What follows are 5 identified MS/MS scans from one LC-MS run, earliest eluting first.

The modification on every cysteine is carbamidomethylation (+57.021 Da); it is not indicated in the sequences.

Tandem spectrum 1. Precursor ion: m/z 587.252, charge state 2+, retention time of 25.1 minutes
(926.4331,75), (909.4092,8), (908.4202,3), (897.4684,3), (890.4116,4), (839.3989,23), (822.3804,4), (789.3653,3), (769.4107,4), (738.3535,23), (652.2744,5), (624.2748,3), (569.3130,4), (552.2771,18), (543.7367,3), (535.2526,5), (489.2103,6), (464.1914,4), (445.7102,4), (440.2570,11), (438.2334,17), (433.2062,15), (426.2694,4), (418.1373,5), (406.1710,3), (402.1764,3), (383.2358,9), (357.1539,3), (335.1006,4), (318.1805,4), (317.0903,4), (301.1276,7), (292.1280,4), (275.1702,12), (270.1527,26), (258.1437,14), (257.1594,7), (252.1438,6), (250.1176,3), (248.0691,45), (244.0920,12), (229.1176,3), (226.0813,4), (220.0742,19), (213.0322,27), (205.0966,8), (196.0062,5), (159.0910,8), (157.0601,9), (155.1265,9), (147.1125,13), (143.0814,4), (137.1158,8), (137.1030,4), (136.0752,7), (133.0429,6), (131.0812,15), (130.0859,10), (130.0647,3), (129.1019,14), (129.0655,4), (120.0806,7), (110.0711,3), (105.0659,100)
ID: SCSTWNYQK
Match confidence: 0.99
Calculated monoisotopic mass: 1172.4921 Da
Peak identities:
129.1019	y1-H2O
130.0859	y1-NH3
133.0429	C(cam) immonium
136.0752	Y immonium
147.1125	y1
159.0910	W immonium
220.0742	a2
248.0691	b2
257.1594	y2-H2O
258.1437	y2-NH3
275.1702	y2
292.1280	internal YQ
301.1276	internal WN
317.0903	b3-H2O
335.1006	b3
402.1764	internal TWN
406.1710	internal NYQ
418.1373	b4-H2O
438.2334	y3
464.1914	internal WNY
489.2103	internal STWN
535.2526	y4-NH3
543.7367	y8^2
552.2771	y4
738.3535	y5
822.3804	y6-NH3
839.3989	y6
908.4202	y7-H2O
909.4092	y7-NH3
926.4331	y7

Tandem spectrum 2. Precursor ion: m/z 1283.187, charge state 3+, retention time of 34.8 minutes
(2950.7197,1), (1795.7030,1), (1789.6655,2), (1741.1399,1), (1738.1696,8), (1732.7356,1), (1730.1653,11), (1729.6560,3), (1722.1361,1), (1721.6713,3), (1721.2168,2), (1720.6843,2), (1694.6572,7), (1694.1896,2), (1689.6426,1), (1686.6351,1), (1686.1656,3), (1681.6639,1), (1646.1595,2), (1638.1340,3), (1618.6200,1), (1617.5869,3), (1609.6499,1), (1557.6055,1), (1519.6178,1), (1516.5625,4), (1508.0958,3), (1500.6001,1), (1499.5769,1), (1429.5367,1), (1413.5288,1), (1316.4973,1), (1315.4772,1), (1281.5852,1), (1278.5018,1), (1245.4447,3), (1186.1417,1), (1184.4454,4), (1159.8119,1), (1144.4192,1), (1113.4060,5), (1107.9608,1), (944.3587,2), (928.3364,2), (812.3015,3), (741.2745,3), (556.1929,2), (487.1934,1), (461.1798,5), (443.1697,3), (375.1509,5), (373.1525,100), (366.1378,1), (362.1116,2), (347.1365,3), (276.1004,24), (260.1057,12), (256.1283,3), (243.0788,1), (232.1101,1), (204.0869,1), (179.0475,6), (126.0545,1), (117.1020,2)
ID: VCSNPPCETHETGTTNTATTATSNMAGQHGCSNPPC
Match confidence: 0.90
Calculated monoisotopic mass: 3846.5397 Da
Peak identities:
179.0475	y1
232.1101	a2
260.1057	b2
276.1004	y2
347.1365	b3
362.1116	internal CSN
373.1525	y3
443.1697	b4-H2O
461.1798	b4
487.1934	y4
928.3364	y8
944.3587	b8
1113.4060	y10
1184.4454	y11
1315.4772	y12
1429.5367	y13
1508.0958	y29-H2O^2
1516.5625	y14
1694.1896	y32^2

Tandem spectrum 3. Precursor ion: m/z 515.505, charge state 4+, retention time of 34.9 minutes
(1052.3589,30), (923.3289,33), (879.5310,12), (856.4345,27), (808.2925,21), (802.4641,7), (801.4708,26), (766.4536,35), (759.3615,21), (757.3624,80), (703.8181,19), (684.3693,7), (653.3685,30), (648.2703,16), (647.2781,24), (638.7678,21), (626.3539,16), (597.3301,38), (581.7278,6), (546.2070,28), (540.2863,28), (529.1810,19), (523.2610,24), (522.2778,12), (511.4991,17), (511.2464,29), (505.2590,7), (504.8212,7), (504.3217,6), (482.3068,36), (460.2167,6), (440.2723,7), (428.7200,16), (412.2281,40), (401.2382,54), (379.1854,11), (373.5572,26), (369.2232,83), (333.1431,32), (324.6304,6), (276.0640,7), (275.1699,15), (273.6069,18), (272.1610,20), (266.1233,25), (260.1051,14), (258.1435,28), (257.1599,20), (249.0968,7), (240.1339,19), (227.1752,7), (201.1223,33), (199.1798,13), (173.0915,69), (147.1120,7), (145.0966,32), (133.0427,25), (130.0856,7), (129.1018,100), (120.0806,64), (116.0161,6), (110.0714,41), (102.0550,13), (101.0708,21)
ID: CNRDFDDEKILIQHQK
Match confidence: 0.99
Calculated monoisotopic mass: 2057.9953 Da
Peak identities:
101.0708	Q immonium
102.0550	E immonium
110.0714	H immonium
120.0806	F immonium
129.1018	y1-H2O
130.0856	y1-NH3
133.0427	a1
147.1120	y1
199.1798	internal IL-CO
227.1752	internal IL
257.1599	y2-H2O
258.1435	y2-NH3
266.1233	internal QH
273.6069	b4^2
275.1699	y2
412.2281	y3
440.2723	y7^2
504.3217	y8^2
504.8212	y8^2 iso1
511.2464	prec-NH3^4
511.4991	prec-NH3^4 iso1
522.2778	y4-H2O
523.2610	y4-NH3
529.1810	b4-NH3
540.2863	y4
546.2070	b4
581.7278	b9-H2O^2
626.3539	y10^2
638.7678	b10-NH3^2
647.2781	b10^2
653.3685	y5
703.8181	b11^2
766.4536	y6
808.2925	b6
879.5310	y7
923.3289	b7
1052.3589	b8

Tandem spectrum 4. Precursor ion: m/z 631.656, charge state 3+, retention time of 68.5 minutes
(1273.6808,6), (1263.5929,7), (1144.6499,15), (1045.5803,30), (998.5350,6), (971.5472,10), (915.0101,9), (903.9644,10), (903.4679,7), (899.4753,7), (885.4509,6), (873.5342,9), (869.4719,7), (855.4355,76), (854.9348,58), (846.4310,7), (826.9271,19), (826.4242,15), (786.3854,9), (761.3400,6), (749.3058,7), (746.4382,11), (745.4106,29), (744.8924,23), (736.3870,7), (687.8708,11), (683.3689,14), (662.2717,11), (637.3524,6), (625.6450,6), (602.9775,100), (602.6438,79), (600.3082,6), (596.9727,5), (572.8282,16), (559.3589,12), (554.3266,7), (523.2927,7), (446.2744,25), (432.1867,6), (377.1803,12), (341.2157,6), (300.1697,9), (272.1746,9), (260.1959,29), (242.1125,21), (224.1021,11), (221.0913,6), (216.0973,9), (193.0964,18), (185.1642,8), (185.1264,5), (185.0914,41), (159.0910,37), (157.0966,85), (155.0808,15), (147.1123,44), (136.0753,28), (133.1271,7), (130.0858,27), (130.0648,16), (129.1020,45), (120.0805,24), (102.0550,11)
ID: SPGYNTEVGDKWIWLK
Match confidence: 0.99
Calculated monoisotopic mass: 1891.9468 Da
Peak identities:
102.0550	E immonium
129.1020	y1-H2O
130.0858	y1-NH3
136.0753	Y immonium
147.1123	y1
155.0808	internal PG
157.0966	a2
159.0910	W immonium
185.0914	b2
193.0964	internal GY-CO
216.0973	internal NT
221.0913	internal GY
224.1021	b3-H2O
242.1125	b3
260.1959	y2
272.1746	internal WI-CO
300.1697	internal WI
432.1867	internal PGYN
446.2744	y3
523.2927	y8^2
559.3589	y4
572.8282	y9^2
602.6438	y15^3
602.9775	y15^3 iso1
625.6450	prec-H2O^3
637.3524	y10^2
662.2717	internal PGYNTE
687.8708	y11^2
736.3870	y12-NH3^2
744.8924	y12^2
749.3058	b7
826.4242	y13^2
826.9271	y13^2 iso1
854.9348	y14^2
855.4355	y14^2 iso1
873.5342	y6
903.4679	y15^2
903.9644	y15^2 iso1
1045.5803	y8
1144.6499	y9
1273.6808	y10

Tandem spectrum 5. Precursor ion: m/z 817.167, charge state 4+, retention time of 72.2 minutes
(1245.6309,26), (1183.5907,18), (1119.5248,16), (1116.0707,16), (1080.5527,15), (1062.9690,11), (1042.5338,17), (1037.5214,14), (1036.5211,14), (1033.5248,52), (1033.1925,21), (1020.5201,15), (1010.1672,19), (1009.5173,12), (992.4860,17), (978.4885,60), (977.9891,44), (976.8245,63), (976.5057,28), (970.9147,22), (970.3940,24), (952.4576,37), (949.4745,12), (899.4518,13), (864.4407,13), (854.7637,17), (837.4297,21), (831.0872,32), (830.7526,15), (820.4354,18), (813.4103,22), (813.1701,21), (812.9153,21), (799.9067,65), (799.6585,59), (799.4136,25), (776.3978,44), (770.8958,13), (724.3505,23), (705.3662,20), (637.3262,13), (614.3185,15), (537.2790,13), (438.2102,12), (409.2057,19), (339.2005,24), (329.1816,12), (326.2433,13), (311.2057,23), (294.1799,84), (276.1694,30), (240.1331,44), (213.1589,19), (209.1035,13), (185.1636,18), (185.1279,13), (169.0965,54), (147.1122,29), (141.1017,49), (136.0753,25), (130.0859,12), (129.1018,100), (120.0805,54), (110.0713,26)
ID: APAVTQHAPYFKGTAVVNGEFKDLSLDDFK
Match confidence: 0.99
Calculated monoisotopic mass: 3264.6455 Da
Peak identities:
110.0713	H immonium
120.0805	F immonium
129.1018	y1-H2O
130.0859	y1-NH3
136.0753	Y immonium
141.1017	a2
147.1122	y1
169.0965	b2
209.1035	internal HA
240.1331	b3
276.1694	y2-H2O
294.1799	y2
311.2057	a4
329.1816	internal VTQ
339.2005	b4
409.2057	y3
438.2102	internal TQHA
614.3185	y10^2
637.3262	y5
705.3662	b7
724.3505	y6
770.8958	b15^2
776.3978	b8
812.9153	prec-NH3^4
813.1701	prec-NH3^4 iso1
820.4354	b16^2
830.7526	y22^3
831.0872	y22^3 iso1
837.4297	y7
949.4745	y17^2
952.4576	y8
977.9891	y18^2
978.4885	y18^2 iso1
1009.5173	y27^3
1033.1925	y28^3
1033.5248	y19-NH3^2
1036.5211	b10
1037.5214	b10 iso1
1080.5527	y9
1183.5907	b11
1245.6309	y22^2

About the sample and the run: The origin of the sample is Homo sapiens. Experimental condition: extract: whole proteome; method: triplex SILAC (light/medium/heavy), basic reversed-phase fractionation, Q Exactive; silac mix: light lenalidomide 1 uM, medium lenalidomide 10 uM, heavy DMSO; fraction: 16. Acquired with HCD fragmentation.